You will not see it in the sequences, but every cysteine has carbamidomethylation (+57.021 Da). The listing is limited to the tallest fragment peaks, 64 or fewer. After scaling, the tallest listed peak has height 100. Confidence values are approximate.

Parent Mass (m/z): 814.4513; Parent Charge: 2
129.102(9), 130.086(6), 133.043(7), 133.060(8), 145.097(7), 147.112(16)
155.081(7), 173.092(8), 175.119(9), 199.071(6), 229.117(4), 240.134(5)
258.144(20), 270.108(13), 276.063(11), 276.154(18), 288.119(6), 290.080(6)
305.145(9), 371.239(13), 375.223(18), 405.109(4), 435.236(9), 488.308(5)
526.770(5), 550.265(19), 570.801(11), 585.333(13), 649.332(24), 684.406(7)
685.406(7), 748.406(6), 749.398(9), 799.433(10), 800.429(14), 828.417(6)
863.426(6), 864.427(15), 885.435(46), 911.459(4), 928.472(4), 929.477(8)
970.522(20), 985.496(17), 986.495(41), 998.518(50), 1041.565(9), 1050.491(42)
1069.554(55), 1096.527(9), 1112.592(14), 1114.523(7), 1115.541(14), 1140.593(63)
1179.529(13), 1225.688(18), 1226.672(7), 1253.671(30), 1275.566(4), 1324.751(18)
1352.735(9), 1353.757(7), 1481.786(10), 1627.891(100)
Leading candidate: RAAQLCGAGLAAIVEK - near certain
Calculated mass: 1626.8876 Da
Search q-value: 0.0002
Residues the ladder does not order: R1-A8
Fragment annotation: 129.102 y1-H2O, 130.086 y1-NH3, 133.043 imm. C(cam), 147.112 y1, 258.144 y2-H2O, 276.154 y2, 375.223 y3, 488.308 y4, 526.770 b11-NH3(2+), 570.801 b12(2+), 828.417 b8, 885.435 b9, 970.522 a10, 998.518 b10, 1041.565 a11, 1069.554 b11, 1112.592 a12, 1140.593 b12, 1225.688 a13, 1253.671 b13, 1324.751 a14, 1352.735 b14, 1481.786 b15, 1627.891 precursor

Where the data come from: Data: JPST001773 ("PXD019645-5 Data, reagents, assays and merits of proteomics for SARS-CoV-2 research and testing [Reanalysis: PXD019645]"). Cell lysate digested and fractionated offline (about 48 fractions); fractions analysed by LC-MS/MS on an Orbitrap Fusion Lumos, processed with MaxQuant. For digestion, trypsin was used. The instrument used was Orbitrap Fusion Lumos.